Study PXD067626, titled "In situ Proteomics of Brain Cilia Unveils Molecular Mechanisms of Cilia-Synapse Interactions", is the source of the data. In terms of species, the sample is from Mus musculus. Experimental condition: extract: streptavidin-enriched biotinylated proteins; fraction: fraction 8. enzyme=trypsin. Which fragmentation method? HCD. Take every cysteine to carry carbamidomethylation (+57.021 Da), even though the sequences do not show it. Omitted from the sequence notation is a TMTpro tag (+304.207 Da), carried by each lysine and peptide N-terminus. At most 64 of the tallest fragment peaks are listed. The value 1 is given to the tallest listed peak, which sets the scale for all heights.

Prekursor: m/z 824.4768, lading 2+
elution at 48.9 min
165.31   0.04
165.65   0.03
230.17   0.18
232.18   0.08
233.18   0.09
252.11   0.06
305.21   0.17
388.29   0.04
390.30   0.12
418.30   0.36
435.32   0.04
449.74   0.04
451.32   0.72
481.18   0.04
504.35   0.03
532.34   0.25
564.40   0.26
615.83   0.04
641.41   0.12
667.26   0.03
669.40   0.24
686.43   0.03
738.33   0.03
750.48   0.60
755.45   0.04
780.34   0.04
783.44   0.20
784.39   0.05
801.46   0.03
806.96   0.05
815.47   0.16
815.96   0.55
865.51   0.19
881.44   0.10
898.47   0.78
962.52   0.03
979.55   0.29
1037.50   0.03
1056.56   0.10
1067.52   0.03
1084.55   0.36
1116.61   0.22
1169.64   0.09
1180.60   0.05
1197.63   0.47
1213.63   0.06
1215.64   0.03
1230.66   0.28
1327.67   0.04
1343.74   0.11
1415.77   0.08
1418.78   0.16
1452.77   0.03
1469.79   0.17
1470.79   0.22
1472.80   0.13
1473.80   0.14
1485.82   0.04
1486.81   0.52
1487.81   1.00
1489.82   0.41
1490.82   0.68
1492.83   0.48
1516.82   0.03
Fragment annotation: 252.11 int(NH) | 305.21 tag ion | 390.30 a(1) | 418.30 b(1) | 449.74 b(5)++ | 451.32 y(1) | 481.18 int(NHND) | 504.35 a(2) | 532.34 b(2) | 564.40 y(2) | 615.83 y(7)++ | 641.41 a(3) | 669.40 b(3) | 750.48 y(3) | 755.45 a(4) | 783.44 b(4) | 815.47 precursor-H2O++ | 815.96 precursor-NH3++ | 865.51 y(4) | 881.44 b(5)-NH3 | 898.47 b(5) | 962.52 y(5)-NH3 | 979.55 y(5) | 1056.56 a(6) | 1067.52 b(6)-NH3 | 1084.55 b(6) | 1116.61 y(6) | 1169.64 a(7) | 1180.60 b(7)-NH3 | 1197.63 b(7) | 1213.63 y(7)-NH3 | 1230.66 y(7)
Sequences that fit: {"LNHNDWIK": "99%"}
PTMs: only the fixed ones; Molecular formula: C63[13C]14H120N16[15N]4O19; Calculated monoisotopic mass: 1646.9390 Da; Mass error: +0.0 ppm; Share of listed intensity explained: 58%; Backbone bonds with an ion: 7 of 7; Source protein: V-type proton ATPase subunit C 1 (Atp6v1c1, Q9Z1G3); Taxon: Mus musculus; Order not fixed by the main ion series: none